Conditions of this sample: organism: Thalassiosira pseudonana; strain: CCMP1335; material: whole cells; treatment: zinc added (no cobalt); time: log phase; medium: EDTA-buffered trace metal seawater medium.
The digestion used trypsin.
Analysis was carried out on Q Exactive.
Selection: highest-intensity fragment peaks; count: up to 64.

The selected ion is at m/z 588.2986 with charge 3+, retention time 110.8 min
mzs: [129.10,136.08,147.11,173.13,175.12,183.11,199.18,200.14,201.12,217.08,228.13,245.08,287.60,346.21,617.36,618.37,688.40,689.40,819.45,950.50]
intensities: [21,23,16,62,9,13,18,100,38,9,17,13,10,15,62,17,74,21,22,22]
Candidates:
- SLSNEADSASIAGTIAGAK (fairly confident, 90%)
From protein: fructose-bisphosphate aldolase (THAPSDRAFT_270396, B8C0L7)
Location: 112-130
Stretches of unproven order: S1-L2, S3-I11, G13-I15, A16-A18
Fragment assignments:
- 147.11: y(1)
- 346.21: y(4)
- 617.36: y(7)
- 688.40: y(8)
- 201.12: b(2)
- 129.10: y(1)-H2O
- 200.14: y(2)-H2O
- 183.11: b(2)-H2O
- 173.13: a(2)